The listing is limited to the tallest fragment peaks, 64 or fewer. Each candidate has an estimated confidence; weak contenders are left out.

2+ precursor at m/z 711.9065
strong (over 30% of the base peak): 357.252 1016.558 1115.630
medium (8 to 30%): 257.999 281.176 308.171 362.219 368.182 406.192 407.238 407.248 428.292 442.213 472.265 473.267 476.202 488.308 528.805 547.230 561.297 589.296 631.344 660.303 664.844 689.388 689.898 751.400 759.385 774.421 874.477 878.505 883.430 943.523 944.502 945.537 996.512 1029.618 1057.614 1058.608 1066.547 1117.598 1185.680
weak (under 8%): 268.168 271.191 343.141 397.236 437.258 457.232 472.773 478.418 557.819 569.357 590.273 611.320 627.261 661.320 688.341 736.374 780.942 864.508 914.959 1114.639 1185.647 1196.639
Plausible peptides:
#1 (cam)-HIVPAC(cam)FLAPLK (30%)
#2 H(cam)IVPAC(cam)FLAPLK (10%)
Neutral mass: 1421.798 Da
Peaks accounted for, assuming the first: 308.171: b(2); 357.252: y(3); 368.182: b(6)++; 407.238: b(3); 428.292: y(4); 1016.558: y(9); 1066.547: b(9); 1115.630: y(10)

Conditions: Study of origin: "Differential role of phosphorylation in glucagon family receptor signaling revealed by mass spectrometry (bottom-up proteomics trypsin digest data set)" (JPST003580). The sample analysed here came from Homo sapiens. Conditions of this sample: strain: FreeStyle 293-F; material: cells; treatment: glucagon (1-29); dose: 1 µM; time: 10 min. Digestion: trypsin.